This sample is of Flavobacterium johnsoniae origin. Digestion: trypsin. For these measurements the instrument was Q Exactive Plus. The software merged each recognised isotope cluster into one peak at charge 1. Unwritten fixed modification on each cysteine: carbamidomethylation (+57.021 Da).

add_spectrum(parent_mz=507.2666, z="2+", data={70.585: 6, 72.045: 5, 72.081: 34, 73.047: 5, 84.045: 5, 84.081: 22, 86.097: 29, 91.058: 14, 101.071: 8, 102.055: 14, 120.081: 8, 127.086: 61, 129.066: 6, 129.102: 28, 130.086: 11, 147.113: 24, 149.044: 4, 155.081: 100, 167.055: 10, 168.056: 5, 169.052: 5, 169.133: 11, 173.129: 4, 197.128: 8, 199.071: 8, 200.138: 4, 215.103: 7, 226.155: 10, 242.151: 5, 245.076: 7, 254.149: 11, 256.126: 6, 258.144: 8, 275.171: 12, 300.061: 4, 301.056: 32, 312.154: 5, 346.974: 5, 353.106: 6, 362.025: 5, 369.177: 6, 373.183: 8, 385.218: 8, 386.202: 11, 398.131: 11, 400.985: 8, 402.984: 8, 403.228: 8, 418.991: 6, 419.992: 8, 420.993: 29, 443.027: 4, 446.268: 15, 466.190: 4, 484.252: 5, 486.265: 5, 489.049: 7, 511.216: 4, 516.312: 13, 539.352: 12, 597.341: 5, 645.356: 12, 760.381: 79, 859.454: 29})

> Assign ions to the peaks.
147.11 is y1+ +K, 275.17 is y2+ +Q, 403.23 is y3+ +Q, 516.31 is y4+ +I, 645.36 is y5+ +E, 760.38 is y6+ +D, 859.45 is y7+ +V, 155.08 is b2+ +GP, 254.15 is b3+ +V, 369.18 is b4+ +D, 129.10 is y1-H2O+, 130.09 is y1-NH3+, 258.14 is y2-NH3+, 385.22 is y3-H2O+, 386.20 is y3-NH3+, 127.09 is a2+, 226.16 is a3+, 169.13 is int PV-CO, 197.13 is int PV, 215.10 is int VD, 242.15 is int IQ, 245.08 is int DE, 312.15 is int PVD, 72.08 is Imm-V, 84.05 is Imm-E-H2O, 84.08 is Imm-K-NH3, 86.10 is Imm-L/I, 101.07 is Imm-Q, 102.06 is Imm-E

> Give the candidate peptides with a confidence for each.
GPVDEIQQK
Reliability: almost certain

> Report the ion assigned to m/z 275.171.
m/z 275.171 is labelled y2+, which refers to the last 2 residues (QK), charge 1+.

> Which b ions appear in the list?
b2, b3 and b4.

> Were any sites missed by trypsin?
Zero.